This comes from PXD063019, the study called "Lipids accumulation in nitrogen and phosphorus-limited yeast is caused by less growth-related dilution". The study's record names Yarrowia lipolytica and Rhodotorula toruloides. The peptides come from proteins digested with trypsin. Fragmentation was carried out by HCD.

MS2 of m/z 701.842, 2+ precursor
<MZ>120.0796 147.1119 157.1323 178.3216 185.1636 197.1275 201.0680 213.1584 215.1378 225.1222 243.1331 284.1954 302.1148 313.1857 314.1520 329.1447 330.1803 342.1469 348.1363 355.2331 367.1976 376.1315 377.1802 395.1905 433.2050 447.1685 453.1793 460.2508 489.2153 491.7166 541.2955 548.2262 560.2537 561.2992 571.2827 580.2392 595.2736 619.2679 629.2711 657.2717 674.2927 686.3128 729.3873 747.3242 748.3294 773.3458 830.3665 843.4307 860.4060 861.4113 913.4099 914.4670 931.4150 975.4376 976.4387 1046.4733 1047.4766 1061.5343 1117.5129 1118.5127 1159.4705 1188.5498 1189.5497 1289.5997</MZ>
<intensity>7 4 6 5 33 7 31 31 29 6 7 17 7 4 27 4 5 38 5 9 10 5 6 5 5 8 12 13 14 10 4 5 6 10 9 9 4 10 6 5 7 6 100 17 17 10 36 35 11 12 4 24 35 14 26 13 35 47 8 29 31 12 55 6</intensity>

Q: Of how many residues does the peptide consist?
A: 12 amino acid residues.

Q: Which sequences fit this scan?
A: LC(nem)FANPATGQQK - confident, 99%

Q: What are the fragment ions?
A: 120.08 F immonium; 147.11 y1; 314.15 a2; 342.15 b2; 447.17 int C(nem)FA; 460.25 y4; 489.22 b3; 560.25 b4; 561.30 y5; 657.27 b5-17; 674.29 b5; 729.39 y7; 843.43 y8; 914.47 y9; 1061.53 y10; 1289.60 y11
Probable co-eluting peptide: VLAAADIQADEER, 2+, precursor 700.85. Ions: 213.16 b2; 284.20 b3; 355.23 b4; 433.21 y3; 541.30 b6; 548.23 y4; 619.27 y5; 747.32 y6; 860.41 y7; 975.44 y8; 1046.47 y9; 1117.51 y10; 1188.55 y11